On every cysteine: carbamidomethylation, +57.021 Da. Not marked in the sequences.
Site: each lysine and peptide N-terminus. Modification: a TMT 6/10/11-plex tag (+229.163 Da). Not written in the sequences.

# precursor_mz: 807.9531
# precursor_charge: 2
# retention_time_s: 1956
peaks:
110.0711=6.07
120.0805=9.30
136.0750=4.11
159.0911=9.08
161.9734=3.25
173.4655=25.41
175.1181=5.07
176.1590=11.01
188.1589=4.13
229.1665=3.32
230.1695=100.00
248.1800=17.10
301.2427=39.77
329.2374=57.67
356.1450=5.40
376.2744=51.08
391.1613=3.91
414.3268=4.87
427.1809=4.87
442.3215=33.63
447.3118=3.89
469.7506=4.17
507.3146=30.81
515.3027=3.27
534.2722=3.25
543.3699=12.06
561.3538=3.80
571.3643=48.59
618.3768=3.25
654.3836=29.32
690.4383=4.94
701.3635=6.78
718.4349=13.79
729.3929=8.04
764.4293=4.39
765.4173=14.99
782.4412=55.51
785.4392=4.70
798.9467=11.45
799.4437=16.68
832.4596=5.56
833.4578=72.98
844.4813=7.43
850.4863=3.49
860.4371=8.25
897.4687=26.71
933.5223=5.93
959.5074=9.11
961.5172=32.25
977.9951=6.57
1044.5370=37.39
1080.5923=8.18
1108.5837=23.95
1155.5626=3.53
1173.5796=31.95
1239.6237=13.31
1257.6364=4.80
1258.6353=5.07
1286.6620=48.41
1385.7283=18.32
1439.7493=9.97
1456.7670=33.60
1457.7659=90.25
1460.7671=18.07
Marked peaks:
m/z 376.2744: y1 +K
m/z 507.3146: y2 +M
m/z 654.3836: y3 +F
m/z 782.4412: y4 +Q
m/z 897.4687: y5 +D
m/z 1044.5370: y6 +F
m/z 1173.5796: y7 +E
m/z 1286.6620: y8 +L
m/z 329.2374: b1 +V
m/z 442.3215: b2 +L
m/z 571.3643: b3 +E
m/z 718.4349: b4 +F
m/z 833.4578: b5 +D
m/z 961.5172: b6 +Q
m/z 1108.5837: b7 +F
m/z 1239.6237: b8 +M
m/z 764.4293: y4-H2O
m/z 765.4173: y4-NH3
m/z 1155.5626: y7-H2O
m/z 301.2427: a1
m/z 414.3268: a2
m/z 543.3699: a3
m/z 690.4383: a4
m/z 933.5223: a6
m/z 1080.5923: a7
m/z 798.9467: p-H2O²⁺
m/z 799.4437: p-NH3²⁺
m/z 391.1613: internal FDQ
m/z 120.0805: Imm-F
m/z 230.1695: whole tag
Suggested sequence: VLEFDQFMK (confident)
Modified residues: only the fixed ones
Molecular formula: C70[13C]8H121N13[15N]2O19S
Calculated mass: 1613.8893 Da
Intensity explained: 70%
Cleavages seen: 8 of 8
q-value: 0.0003
Protein's organism: Chaetomium thermophilum
Measured neutral mass: 1613.892 Da
Stretches of unproven order: none

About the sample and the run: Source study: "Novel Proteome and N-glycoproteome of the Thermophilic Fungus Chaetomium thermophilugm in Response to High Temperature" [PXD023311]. organism=Thermochaetoides thermophila. Proteolysis: trypsin. Recorded with HCD fragmentation (instrument: Q Exactive Plus).